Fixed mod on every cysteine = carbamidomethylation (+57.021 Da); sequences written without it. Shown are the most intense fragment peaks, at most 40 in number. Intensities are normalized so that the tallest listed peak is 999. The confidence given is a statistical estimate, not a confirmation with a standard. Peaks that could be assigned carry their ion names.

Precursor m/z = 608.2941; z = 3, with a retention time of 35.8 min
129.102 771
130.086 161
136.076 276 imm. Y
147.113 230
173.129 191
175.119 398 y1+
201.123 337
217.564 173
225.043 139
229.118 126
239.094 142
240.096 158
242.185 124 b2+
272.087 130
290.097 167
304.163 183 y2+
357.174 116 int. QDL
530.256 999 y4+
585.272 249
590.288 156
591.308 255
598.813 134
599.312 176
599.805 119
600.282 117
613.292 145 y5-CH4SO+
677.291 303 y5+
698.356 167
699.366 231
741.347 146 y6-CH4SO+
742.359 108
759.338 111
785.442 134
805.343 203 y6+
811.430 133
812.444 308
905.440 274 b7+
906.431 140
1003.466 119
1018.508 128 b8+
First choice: LKEQYQDLQM[Oxidation]PEER
Estimated probability: 0.99
Elemental formula: C77H123N21O28S | Monoisotopic mass: 1821.8567 Da | Error: +2.1 ppm | Intensity explained: 38% | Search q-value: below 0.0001 | Protein: Plakophilin-2 (Pkp2, Q9CQ73) | Protein's organism: Mus musculus | Residues the ladder does not order: L1-K2, E3-D7, P11-E12

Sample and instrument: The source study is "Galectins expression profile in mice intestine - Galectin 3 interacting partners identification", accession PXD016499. Organism: Mus musculus. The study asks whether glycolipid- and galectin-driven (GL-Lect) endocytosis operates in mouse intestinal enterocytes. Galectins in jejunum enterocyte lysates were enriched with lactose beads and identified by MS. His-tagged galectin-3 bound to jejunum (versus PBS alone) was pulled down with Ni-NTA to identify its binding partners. The sample: strain: C57BL/6; material: jejunum enterocytes. Proteolysis: trypsin. Fragmentation: HCD.